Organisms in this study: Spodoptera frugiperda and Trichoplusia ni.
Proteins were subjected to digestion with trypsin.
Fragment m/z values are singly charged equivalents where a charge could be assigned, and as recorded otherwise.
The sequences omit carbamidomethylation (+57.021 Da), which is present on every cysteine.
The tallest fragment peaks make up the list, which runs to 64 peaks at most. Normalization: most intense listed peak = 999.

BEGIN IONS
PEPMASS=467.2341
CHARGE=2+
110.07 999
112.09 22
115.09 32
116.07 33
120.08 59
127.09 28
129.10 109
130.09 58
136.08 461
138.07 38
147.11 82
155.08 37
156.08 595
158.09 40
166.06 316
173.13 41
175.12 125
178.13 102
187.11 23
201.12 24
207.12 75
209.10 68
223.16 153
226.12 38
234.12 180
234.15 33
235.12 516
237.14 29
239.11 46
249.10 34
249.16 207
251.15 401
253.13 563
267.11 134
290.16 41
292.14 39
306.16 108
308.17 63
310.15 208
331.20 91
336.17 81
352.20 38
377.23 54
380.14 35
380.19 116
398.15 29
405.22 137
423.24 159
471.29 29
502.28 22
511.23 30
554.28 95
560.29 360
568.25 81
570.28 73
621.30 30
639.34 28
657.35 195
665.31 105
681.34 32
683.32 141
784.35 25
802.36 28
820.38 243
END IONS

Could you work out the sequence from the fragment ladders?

For precursor m/z 467.2341 and charge 2+: neutral mass 932.454 Da.

y series, C-terminal residue first, counted from water plus a proton (19.018):
y1 156.08: +137.06 = H
y2 253.13: +97.05 = P
y3 310.15: +57.02 = G
y4 423.24: +113.09 = L/I
y5 554.28: +131.04 = M
y6 683.32: +129.04 = E
y7 820.38: +137.06 = H
Gap from the last y ion to MH+: 113.08 = L/I

b series, read from the N-terminus, beginning at a proton (1.007):
b2 251.15: +250.14 = a gap, perhaps H + L/I
b3 380.19: +129.04 = E
b4 511.23: +131.04 = M
b6 681.34: +170.11 = a gap, perhaps A + V, or G + L/I
Taking water and the last b ion from MH+ leaves 234.11 = a gap, perhaps A + Y, or F + S, or H + P

We match the spectrum to LHEMLGPH, calculated mass 932.454 Da. The mass differences alone cannot distinguish L from I.

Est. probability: 99%
Matched peaks: Imm-H = 110.07; internal GP-28 = 127.09; y1-18 = 138.07; internal GP = 155.08; y1 = 156.08; a2 = 223.16; y2-18 = 235.12; internal HE-28 = 239.11; internal HE-18 = 249.10; b2 = 251.15; y2 = 253.13; internal HE = 267.11; y3-18 = 292.14; y3 = 310.15; a3 = 352.20; internal HEM-18 = 380.14; b3 = 380.19; internal HEM = 398.15; y4-18 = 405.22; y4 = 423.24; b4 = 511.23; y5 = 554.28; y6-18 = 665.31; b6 = 681.34; y6 = 683.32; y7-18 = 802.36; y7 = 820.38